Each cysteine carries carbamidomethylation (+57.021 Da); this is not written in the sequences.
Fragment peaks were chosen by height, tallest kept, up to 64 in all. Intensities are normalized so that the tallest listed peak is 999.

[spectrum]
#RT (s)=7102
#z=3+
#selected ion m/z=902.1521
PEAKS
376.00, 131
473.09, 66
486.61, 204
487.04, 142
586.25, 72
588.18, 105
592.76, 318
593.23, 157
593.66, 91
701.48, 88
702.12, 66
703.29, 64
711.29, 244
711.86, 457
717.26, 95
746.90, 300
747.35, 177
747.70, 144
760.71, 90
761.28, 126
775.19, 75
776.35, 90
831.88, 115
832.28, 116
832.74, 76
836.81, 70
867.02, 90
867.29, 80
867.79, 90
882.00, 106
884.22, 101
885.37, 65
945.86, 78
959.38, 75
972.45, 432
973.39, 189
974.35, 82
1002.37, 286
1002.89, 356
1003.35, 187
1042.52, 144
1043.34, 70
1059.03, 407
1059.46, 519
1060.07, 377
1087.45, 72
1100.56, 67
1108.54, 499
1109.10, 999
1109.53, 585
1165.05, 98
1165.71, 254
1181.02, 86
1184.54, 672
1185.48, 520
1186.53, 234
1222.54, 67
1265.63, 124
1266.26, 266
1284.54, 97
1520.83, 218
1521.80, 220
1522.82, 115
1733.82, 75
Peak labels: 1109.10 -> y20²⁺, 1184.54 -> y11, 1185.48 -> y11 iso1, 1059.46 -> y19²⁺, 711.86 -> b12²⁺, 972.45 -> y9, 1002.89 -> y18²⁺, 592.76 -> y11²⁺, 1521.80 -> b13 iso1, 1520.83 -> b13, 973.39 -> y9 iso1, 1042.52 -> b9, 487.04 -> y9²⁺, 376.00 -> b3, 761.28 -> b13²⁺, 1265.63 -> b23²⁺ or y12-H2O, 832.28 -> y15²⁺, 588.18 -> b5 or y16³⁺, 1165.05 -> y21²⁺, 1284.54 -> b11, 717.26 -> y6, 867.02 -> b15²⁺, 701.48 -> b6, 1181.02 -> b21²⁺, 945.86 -> y17²⁺, 959.38 -> b17²⁺, 775.19 -> y14²⁺, 1087.45 -> y10, 586.25 -> y5, 1043.34 -> b9 iso1, 473.09 -> y4
Likeliest peptide: FDLIVLNQVLEHVPDPSAMLQAVR
Est. probability: 0.99
Not ruled out: none in contention
Mods: none; Monoisotopic mass: 2703.4418 Da; Precursor mass error: -2.7 ppm; Explained intensity: 54%; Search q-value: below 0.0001

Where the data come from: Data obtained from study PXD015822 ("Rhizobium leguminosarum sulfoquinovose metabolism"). The sample material stems from Rhizobium cf. leguminosarum. Whole-cell lysates in SDS buffer, acetone precipitation, urea/thiourea resuspension, TCEP reduction, chloroacetamide alkylation, overnight trypsin digestion, C18 StageTip cleanup; label-free DDA on LTQ Orbitrap Elite. Sample conditions: material: whole cell lysate; treatment: sulfoquinovose. enzyme=trypsin. The peptide ions were fragmented by CID; the mass spectrometer was LTQ Orbitrap Elite. The fragment scans are low resolution (about ±0.5 m/z).